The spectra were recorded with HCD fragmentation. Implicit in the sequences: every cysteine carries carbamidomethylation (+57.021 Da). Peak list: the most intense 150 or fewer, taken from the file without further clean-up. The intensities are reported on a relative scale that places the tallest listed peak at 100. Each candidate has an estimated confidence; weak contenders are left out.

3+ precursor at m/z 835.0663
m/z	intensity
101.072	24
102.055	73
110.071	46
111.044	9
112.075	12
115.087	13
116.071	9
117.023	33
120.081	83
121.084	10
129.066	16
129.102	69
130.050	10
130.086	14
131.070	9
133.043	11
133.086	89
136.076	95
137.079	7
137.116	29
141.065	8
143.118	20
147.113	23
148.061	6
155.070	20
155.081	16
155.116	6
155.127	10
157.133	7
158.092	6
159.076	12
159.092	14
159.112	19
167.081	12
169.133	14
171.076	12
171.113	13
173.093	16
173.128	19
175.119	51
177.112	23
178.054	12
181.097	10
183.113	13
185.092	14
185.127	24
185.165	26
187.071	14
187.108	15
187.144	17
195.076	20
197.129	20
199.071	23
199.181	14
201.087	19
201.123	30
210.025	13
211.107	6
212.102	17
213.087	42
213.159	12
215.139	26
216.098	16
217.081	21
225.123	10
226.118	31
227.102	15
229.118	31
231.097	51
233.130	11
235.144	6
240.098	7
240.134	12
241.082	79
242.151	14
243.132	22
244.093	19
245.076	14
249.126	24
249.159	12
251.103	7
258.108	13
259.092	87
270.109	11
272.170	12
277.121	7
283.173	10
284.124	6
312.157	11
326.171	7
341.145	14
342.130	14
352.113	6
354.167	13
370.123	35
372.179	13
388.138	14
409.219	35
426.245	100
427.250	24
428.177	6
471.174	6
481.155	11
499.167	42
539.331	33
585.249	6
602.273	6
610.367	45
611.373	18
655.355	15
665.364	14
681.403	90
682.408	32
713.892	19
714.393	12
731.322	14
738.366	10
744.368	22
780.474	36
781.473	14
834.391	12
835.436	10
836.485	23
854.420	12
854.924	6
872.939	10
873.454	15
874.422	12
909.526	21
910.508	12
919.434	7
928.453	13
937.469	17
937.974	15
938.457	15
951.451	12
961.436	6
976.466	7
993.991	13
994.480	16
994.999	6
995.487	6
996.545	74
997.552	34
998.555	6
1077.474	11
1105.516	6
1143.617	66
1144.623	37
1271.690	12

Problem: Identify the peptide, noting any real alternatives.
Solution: EEEELETEENKFSEVAALPGPR (high)

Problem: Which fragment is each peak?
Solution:
102.055  a1
120.081  imm. F
121.084  imm. F isotope
143.118  VA-CO internal
155.081  PG internal
157.133  AL-CO internal
158.092  y1-NH3
171.113  VA internal
175.119  y1
185.127  AL internal
199.071  SE-H2O internal
201.123  EV-CO internal
211.107  EV-H2O internal
215.139  EL-CO internal
216.098  EN-CO internal
217.081  SE internal
225.123  EL-H2O internal
229.118  EV internal
231.097  a2
241.082  b2-H2O
242.151  VAA internal
243.132  EL internal
244.093  EN internal
259.092  b2
272.170  y2
354.167  EEL-H2O internal
370.123  b3-H2O
372.179  EEL internal
388.138  b3
409.219  y4-NH3
426.245  y4
427.250  y4 isotope
499.167  b4-H2O
539.331  y5
610.367  y6
611.373  y6 isotope
681.403  y7
682.408  y7 isotope
780.474  y8
781.473  y8 isotope
872.939  y16++
928.453  y17-H2O++
937.469  y17++
937.974  y17++ isotope
996.545  y10
997.552  y10 isotope
998.555  y10 2nd isotope
1143.617  y11
1144.623  y11 isotope

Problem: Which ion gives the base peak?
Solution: Identity of m/z 426.245: y4 - the last 4 residues (PGPR), charge 1+.

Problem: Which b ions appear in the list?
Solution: b2 and b3.

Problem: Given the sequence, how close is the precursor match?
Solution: The m/z should be 835.0660 in theory, so the error is +0.4 ppm.

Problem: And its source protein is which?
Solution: Perilipin-1 (PLIN1, O60240), residues 308 to 329.